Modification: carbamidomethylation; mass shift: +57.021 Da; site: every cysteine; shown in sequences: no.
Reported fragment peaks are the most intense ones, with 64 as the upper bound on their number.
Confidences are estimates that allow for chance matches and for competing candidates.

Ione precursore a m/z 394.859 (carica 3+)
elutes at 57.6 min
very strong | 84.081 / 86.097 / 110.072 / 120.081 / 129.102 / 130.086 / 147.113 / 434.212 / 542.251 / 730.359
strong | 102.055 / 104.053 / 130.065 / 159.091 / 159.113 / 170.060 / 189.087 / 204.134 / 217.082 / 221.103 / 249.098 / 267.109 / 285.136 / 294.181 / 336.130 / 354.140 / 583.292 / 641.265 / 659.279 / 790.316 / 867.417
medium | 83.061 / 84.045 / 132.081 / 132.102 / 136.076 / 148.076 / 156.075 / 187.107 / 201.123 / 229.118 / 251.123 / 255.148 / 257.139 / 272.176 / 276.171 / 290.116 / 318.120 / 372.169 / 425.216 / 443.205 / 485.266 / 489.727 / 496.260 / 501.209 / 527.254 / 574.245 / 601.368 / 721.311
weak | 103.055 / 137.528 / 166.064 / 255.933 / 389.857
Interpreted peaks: 147.11 y1 +K | 294.18 y2 +F | 496.26 y4 +AM | 583.29 y5 +S | 730.36 y6 +F | 867.42 y7 +H | 434.21 y7^2+ | 542.25 y9^2+ +SE | 187.11 b2 +VS | 129.10 y1-H2O | 130.09 y1-NH3 | 276.17 y2-H2O | 489.73 y8-H2O^2+ | 159.11 a2 | 189.09 internal SE-CO | 217.08 internal SE | 249.10 internal EH-H2O | 257.14 internal HF-CO | 267.11 internal EH | 285.14 internal HF | 290.12 internal SAM | 336.13 internal SEH-H2O | 354.14 internal SEH | 372.17 internal HFS | 443.21 internal HFSA | 501.21 internal SEHF | 84.05 E-H2O immonium | 84.08 K-NH3 immonium | 102.06 E immonium | 104.05 M immonium | 110.07 H immonium | 120.08 F immonium
Candidate sequences:
1. VSEHFSAMFK, 99%
Mods: none | Formula: C54H79N13O15S | Explained intensity: 76% | Protein: Tubulin beta-1 chain (TUBB1, Q9H4B7) | Observed mass: 1181.555 Da

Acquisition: Taxon: Homo sapiens. Experimental condition: material: peripheral blood mononuclear cell nuclear extract; treatment: none (nuclear proteome); extract: nuclear extract, FASP digest; method: label-free, SAX fractionation; fraction: SAX pH 3. The protease here was trypsin. Dissociation method: HCD.